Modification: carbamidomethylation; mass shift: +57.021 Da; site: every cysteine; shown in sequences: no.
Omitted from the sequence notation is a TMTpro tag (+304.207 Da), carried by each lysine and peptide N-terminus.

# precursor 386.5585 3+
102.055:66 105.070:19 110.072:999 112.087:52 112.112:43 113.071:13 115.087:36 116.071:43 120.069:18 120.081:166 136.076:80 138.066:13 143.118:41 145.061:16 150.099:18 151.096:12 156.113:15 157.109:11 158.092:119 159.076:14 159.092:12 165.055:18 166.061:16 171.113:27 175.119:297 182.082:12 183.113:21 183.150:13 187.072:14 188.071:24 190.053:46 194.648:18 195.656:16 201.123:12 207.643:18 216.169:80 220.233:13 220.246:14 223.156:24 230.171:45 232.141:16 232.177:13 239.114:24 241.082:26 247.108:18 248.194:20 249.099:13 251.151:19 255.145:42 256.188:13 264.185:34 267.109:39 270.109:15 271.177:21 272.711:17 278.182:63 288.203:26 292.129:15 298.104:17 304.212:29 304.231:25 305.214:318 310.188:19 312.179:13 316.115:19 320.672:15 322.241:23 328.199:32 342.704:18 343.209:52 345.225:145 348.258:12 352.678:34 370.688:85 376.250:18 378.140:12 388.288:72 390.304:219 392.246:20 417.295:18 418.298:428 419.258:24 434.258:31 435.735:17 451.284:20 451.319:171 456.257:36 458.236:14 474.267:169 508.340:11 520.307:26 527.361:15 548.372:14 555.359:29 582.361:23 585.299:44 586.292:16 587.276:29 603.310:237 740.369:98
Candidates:
1. IHEEGLR (99%)
Modified residues: only the fixed ones | Calculated mass: 1156.6525 Da | Mass error: +1.0 ppm | Intensity explained: 67% | Measured neutral mass: 1156.654 Da | Residues whose order the peaks leave open: none
Assigned peaks:
110.072: H immonium
418.298: b1
305.214: cleaved tag
175.119: y1
603.310: y5
390.304: a1
474.267: y4
345.225: y3
158.092: y1-NH3
740.369: y6
370.688: y6^2
102.055: E immonium
278.182: b2^2
112.087: R-NH3 immonium
585.299: y5-H2O
143.118: GL-CO internal
267.109: HE internal
456.257: y4-H2O
328.199: y3-NH3
555.359: b2
171.113: GL internal
288.203: y2
239.114: HE-CO internal
271.177: y2-NH3
316.115: EEG internal
342.704: b3^2
435.735: b5^2
298.104: EEG-H2O internal
527.361: a2
159.076: EG-CO internal
187.072: EG internal
249.099: HE-H2O internal
157.109: y1-H2O

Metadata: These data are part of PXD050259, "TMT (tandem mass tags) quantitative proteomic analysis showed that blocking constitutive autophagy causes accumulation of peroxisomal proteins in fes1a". The sample originates from Arabidopsis thaliana. Experimental condition: material: seedlings; medium: MS solid medium. Digest: trypsin. Peptides were fragmented with HCD and the spectra were recorded on Q Exactive HF.